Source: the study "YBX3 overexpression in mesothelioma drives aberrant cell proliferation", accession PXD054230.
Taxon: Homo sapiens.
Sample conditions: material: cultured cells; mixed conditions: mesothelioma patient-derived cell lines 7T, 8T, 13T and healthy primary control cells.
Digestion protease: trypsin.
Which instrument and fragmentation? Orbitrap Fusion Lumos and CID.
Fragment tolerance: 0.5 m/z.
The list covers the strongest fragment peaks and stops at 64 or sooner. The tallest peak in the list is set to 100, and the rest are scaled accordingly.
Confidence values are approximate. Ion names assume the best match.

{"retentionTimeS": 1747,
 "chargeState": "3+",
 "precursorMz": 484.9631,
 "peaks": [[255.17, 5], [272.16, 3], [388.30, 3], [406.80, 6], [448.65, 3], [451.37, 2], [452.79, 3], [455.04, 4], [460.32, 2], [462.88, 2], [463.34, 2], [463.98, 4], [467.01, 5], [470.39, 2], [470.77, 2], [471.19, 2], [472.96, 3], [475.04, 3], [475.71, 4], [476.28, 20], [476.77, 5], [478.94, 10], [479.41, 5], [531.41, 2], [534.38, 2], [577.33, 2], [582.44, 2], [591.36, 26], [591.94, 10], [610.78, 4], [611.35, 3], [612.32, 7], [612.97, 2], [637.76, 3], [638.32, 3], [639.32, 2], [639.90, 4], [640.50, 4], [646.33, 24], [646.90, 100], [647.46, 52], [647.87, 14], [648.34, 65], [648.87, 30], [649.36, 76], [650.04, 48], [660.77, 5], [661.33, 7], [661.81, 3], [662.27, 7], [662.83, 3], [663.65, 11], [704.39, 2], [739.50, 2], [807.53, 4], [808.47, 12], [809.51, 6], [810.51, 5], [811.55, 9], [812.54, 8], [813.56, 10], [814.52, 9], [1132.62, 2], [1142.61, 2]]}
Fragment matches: y2-NH3 = 255.17, y2 = 272.16, b2 = 463.34, parent-H2O^3 = 478.94, b3 = 534.38, b6^2 = 591.36, b7^2 = 639.90, y3 = 704.39
Candidates: {"[TMTpro]-SAASQK[TMTpro]PR": "90%"}
Chemical formula: C50[13C]14H111N15[15N]4O18
Monoisotopic mass: 1451.8706 Da
Precursor mass error: -2.1 ppm
Bonds covered: 5 of 7
Source protein: Carboxy-terminal domain RNA polymerase II polypeptide A small phosphatase 1 (CTDSP1, Q9GZU7)
Precursor neutral mass: 1451.867 Da